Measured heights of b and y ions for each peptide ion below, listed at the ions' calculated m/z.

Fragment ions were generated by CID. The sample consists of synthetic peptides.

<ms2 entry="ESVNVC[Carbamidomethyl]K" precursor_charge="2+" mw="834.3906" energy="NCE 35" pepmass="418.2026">
<MZ>147.113 217.082 260.631 307.143 310.165 316.150 353.681 406.212 430.193 520.255 529.262 619.323 689.292 706.355</MZ>
<rel>185 29 29 528 157 57 100 999 57 500 57 71 57 214</rel>
<annotation>"y1" "b2" "y4^2" "y2" "y5^2" "b3" "y6^2" "y3" "b4" "y4" "b5" "y5" "b6" "y6"</annotation>
</ms2>

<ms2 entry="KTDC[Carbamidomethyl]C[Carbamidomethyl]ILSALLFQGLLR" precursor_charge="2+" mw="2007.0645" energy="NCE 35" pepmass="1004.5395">
<MZ>345.177 401.287 458.309 505.208 525.241 559.340 586.367 615.882 638.325 665.238 672.424 711.860 733.436 752.439 775.889 778.322 804.400 832.455 846.520 860.942 889.968 891.406 917.484 940.492 959.604 978.438 1030.641 1049.475 1117.673 1162.559 1230.757 1275.644 1343.841 1422.712 1503.872 1550.771 1663.902 1720.876 1778.929 1833.960 1879.977</MZ>
<rel>71 24 129 94 24 47 188 71 24 59 24 35 599 24 35 188 24 71 623 82 24 329 35 94 552 153 423 141 999 270 870 270 259 165 165 94 294 24 71 82 82</rel>
<annotation>"b3" "y3" "y4" "b4" "b9^2" "y10^2" "y5" "y11^2" "b11^2" "b5" "y12^2" "b12^2" "y6" "y13^2" "b13^2" "b6" "b14^2" "y14^2" "y7" "b15^2" "y15^2" "b7" "b16^2" "y16^2" "y8" "b8" "y9" "b9" "y10" "b10" "y11" "b11" "y12" "b12" "y13" "b13" "y14" "b15" "y15" "b16" "y16"</annotation>
</ms2>

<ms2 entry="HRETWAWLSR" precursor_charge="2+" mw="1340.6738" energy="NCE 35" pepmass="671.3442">
<MZ>262.151 294.167 355.672 375.235 391.191 409.719 423.210 460.243 484.230 524.258 540.772 561.314 584.288 602.815 632.352 710.337 781.374 818.431 919.478 967.453 1048.521 1080.537 1167.569</MZ>
<rel>70 240 20 80 40 20 70 10 310 40 210 160 140 420 320 80 320 180 430 330 999 260 220</rel>
<annotation>"y2" "b2" "b5^2" "y3" "b6^2" "y6^2" "b3" "y7^2" "b7^2" "b4" "b8^2" "y4" "b9^2" "y9^2" "y5" "b5" "b6" "y6" "y7" "b7" "y8" "b8" "b9"</annotation>
</ms2>

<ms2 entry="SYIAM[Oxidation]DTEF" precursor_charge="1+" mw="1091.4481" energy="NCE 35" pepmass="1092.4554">
<MZ>364.187 435.224 582.259 658.239 697.286 729.276 798.334 842.360 927.376</MZ>
<rel>40 70 170 80 130 160 220 100 999</rel>
<annotation>"b3" "b4" "b5" "y5" "b6" "y6" "b7" "y7" "b8"</annotation>
</ms2>

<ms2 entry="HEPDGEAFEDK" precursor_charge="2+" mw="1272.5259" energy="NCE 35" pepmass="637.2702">
<MZ>262.140 267.109 391.182 479.188 538.251 568.741 609.288 665.253 736.290 795.352 883.358 1007.432 1012.401 1127.428 1136.474</MZ>
<rel>60 320 10 40 20 10 70 30 30 90 20 999 80 40 60</rel>
<annotation>"y2" "b2" "y3" "b4" "y4" "y10^2" "y5" "b6" "b7" "y7" "b8" "y9" "b9" "b10" "y10"</annotation>
</ms2>

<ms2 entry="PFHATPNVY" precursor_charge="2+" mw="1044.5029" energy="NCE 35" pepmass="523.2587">
<MZ>182.081 281.150 382.187 383.188 432.722 453.224 492.245 554.272 593.293 765.368 864.436</MZ>
<rel>70 40 20 250 999 40 220 190 40 190 170</rel>
<annotation>"y1" "y2" "b3" "b7^2" "b8^2" "b4" "y4" "b5" "y5" "b7" "b8"</annotation>
</ms2>

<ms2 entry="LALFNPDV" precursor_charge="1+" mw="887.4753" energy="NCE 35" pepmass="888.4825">
<MZ>298.213 330.166 444.209 445.281 559.324 591.277 656.377 704.361 771.404 775.398</MZ>
<rel>60 430 400 60 999 150 80 200 270 20</rel>
<annotation>"b3" "y3" "y4" "b4" "b5" "y5" "b6" "y6" "b7" "y7"</annotation>
</ms2>

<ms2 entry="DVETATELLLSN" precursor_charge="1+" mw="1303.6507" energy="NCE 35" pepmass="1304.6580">
<MZ>559.345 746.320 789.435 859.404 860.472 961.520 972.488 1085.573 1172.604</MZ>
<rel>10 30 10 200 10 10 729 999 839</rel>
<annotation>"y5" "b7" "y7" "b8" "y8" "y9" "b9" "b10" "b11"</annotation>
</ms2>

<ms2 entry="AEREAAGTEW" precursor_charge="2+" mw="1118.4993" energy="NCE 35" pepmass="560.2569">
<MZ>201.087 205.097 334.140 357.188 393.691 435.187 458.212 460.217 486.231 492.209 524.738 628.305 634.283 685.326 763.326 786.374 915.417 919.427</MZ>
<rel>10 330 100 60 20 80 230 10 70 150 10 300 20 90 30 370 999 40</rel>
<annotation>"b2" "y1" "y2" "b3" "b8^2" "y3" "b9^2" "y8^2" "b4" "y4" "y9^2" "b6" "y6" "b7" "y7" "b8" "b9" "y8"</annotation>
</ms2>

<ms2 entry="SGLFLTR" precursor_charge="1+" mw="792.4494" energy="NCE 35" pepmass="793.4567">
<MZ>258.145 276.167 389.251 405.213 518.297 536.319 619.345 649.403 706.425</MZ>
<rel>839 150 190 999 759 310 390 270 170</rel>
<annotation>"b3" "y2" "y3" "b4" "b5" "y4" "b6" "y5" "y6"</annotation>
</ms2>

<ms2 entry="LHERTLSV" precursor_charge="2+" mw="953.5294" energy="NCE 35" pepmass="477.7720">
<MZ>205.118 251.150 319.174 352.701 375.716 380.193 419.250 421.230 536.294 575.351 637.342 704.394 750.426 837.458 841.453</MZ>
<rel>110 420 40 10 290 80 599 999 30 110 30 729 180 30 20</rel>
<annotation>"y2" "b2" "b5^2" "y6^2" "b6^2" "b3" "y4" "y7^2" "b4" "y5" "b5" "y6" "b6" "b7" "y7"</annotation>
</ms2>

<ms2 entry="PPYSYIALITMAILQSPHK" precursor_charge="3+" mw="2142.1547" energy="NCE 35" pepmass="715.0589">
<MZ>234.632 284.172 298.661 355.203 358.176 381.224 411.745 445.208 447.264 468.257 512.784 563.308 596.315 608.271 619.850 709.399 721.356 792.393 822.483 849.984 893.520 905.477 975.032 999.032 1018.561 1023.558 1024.561 1119.609 1125.609 1238.693 1250.649 1321.686 1434.770</MZ>
<rel>70 186 23 70 163 325 139 116 116 651 163 302 860 116 139 674 70 372 999 139 906 651 93 813 581 163 349 442 279 46 70 255 70</rel>
<annotation>"y4^2" "y2" "y5^2" "y6^2" "b3" "y3" "y7^2" "b4" "y8^2" "y4" "y9^2" "y10^2" "y5" "b5" "y11^2" "y6" "b6" "b7" "y7" "y15^2" "y8" "b8" "y17^2" "b18^2" "b9" "y18^2" "y9" "b10" "y10" "y11" "b11" "b12" "b13"</annotation>
</ms2>